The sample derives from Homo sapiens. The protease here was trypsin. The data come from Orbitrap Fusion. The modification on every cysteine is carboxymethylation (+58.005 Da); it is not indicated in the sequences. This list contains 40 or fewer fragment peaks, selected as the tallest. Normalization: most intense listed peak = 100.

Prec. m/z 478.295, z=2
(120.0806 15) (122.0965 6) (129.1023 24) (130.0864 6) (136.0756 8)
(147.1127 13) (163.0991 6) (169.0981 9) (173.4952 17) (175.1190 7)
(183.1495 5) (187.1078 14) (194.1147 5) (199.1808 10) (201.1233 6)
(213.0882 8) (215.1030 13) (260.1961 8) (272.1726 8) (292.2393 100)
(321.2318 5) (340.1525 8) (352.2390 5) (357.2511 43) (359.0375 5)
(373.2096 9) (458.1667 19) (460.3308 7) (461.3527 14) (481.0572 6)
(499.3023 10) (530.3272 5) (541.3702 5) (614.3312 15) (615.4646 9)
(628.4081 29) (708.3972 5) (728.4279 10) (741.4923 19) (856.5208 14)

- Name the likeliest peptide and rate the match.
  VDISALPLK (very high)

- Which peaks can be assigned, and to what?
  y1-H2O 129.1023; y1-NH3 130.0864; y1 147.1127; a2 187.1078; b2 215.1030; y2 260.1961; y3 357.2511; y5 541.3702; y6 628.4081; y7 741.4923; y8 856.5208

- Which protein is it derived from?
  Multiple C2 and transmembrane domain-containing protein 2 (MCTP2, Q6DN12), residues 437 to 445.

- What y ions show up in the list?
  y1, y2, y3, y5, y6, y7 and y8.

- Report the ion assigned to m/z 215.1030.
  m/z 215.1030 is labelled b2, which refers to the first 2 residues (VD), charge 1+.

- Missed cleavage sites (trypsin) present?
  Count: 0.